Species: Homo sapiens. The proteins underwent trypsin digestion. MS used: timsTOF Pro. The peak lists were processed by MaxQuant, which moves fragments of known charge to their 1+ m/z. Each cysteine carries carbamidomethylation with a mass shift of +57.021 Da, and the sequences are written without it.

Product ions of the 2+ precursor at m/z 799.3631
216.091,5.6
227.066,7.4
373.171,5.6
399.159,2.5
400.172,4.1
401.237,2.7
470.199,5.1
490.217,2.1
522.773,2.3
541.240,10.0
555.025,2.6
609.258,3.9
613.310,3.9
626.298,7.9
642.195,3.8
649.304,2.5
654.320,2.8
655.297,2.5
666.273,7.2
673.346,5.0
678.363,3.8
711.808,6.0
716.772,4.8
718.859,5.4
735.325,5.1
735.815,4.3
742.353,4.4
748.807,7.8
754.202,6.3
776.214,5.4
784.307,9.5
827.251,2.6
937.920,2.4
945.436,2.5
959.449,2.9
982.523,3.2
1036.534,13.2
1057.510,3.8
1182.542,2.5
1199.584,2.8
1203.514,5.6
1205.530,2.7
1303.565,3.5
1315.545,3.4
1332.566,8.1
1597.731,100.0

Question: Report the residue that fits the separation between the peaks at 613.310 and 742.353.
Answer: Observed difference: 129.043. Matching residue: glutamate (E). Residue mass: 129.043.

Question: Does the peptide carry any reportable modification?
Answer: None.

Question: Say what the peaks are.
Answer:
m/z 399.159: y3
m/z 470.199: y4
m/z 541.240: y5
m/z 654.320: y6
m/z 1203.514: y11
m/z 1332.566: y12
m/z 735.325: y13++
m/z 613.310: b5
m/z 742.353: b6
m/z 1057.510: b9
m/z 1199.584: b11
m/z 1315.545: y12-NH3
m/z 1182.542: b11-NH3
m/z 1597.731: parent

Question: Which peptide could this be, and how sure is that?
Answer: KHEAFESDLAAHQD (99%)